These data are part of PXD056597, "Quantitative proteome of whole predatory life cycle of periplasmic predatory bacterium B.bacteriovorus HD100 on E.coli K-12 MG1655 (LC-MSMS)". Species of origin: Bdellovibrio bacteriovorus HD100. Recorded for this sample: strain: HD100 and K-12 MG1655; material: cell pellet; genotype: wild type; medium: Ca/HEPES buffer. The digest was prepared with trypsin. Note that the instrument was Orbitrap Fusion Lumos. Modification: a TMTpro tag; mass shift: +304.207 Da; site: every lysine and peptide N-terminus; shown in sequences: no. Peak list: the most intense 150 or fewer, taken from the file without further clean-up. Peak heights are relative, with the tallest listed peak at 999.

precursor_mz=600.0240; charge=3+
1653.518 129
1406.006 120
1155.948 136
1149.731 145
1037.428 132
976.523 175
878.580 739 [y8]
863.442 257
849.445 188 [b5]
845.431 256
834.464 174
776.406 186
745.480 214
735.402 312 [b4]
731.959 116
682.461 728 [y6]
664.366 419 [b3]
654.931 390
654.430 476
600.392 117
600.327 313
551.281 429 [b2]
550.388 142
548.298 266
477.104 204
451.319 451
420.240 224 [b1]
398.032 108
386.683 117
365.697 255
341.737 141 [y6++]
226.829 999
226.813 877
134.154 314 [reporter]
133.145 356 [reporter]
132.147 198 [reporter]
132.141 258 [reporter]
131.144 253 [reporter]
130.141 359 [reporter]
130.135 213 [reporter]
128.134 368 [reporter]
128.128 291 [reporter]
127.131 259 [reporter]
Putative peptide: DMIANAPVPVIVVR
How sure: confident
Formula: C75[13C]7H141N19[15N]2O21S; Calculated monoisotopic mass: 1797.0507 Da; Mass error: -0.3 ppm; Explained intensity: 47%; Bond coverage: 7 of 13; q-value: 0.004; Organism: Bdellovibrio bacteriovorus; Neutral mass: 1797.050 Da; Order taken from the database: P7-V8, P9-R14